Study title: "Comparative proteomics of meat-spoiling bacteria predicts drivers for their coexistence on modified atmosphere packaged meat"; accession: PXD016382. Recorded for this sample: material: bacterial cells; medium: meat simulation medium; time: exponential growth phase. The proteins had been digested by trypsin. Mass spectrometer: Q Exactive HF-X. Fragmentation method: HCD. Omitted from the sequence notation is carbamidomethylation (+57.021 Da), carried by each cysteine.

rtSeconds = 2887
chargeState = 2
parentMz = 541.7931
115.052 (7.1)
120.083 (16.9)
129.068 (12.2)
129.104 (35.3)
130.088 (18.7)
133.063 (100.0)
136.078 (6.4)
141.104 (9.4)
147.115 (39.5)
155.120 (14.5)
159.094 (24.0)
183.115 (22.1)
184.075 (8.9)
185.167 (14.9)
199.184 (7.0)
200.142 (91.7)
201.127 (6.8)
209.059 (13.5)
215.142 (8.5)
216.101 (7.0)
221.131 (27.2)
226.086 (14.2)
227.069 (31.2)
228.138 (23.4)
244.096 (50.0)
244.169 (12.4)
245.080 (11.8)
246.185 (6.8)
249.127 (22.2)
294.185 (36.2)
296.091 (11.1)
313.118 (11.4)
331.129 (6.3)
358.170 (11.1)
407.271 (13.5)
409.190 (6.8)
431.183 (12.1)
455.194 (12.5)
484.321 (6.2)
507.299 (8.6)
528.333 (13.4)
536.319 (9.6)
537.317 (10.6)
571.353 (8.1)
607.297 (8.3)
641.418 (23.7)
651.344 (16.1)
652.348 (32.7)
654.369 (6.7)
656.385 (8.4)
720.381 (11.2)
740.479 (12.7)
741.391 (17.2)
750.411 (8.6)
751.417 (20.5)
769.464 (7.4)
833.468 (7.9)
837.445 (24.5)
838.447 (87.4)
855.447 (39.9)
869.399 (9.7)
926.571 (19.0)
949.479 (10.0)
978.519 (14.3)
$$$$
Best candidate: NLNSFNFVK (confidence 0.99)
Modified residues: none | Precursor error: +14.8 ppm | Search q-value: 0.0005 | Source protein: Aspartyl/glutamyl-tRNA(Asn/Gln) amidotransferase subunit B (gatB, A0A2R7ZYQ8) | Residues: 214-222 | Neutral mass: 1081.572 Da
Interpreted peaks: a2 = 200.142, y7 = 855.447, y1 = 147.115, y1-H2O = 129.104, b2 = 228.138, y1-NH3 = 130.088, immonium F = 120.083, y4 = 507.299, y2 = 246.185, internal FNF = 409.190, y5 = 654.369
Further peaks fit a co-eluting peptide: IKEILSPGANDVWVIQRPK [z=4] - y2 = 244.169, b4 = 484.321, y4 = 528.333, y5 = 641.418, y7 = 926.571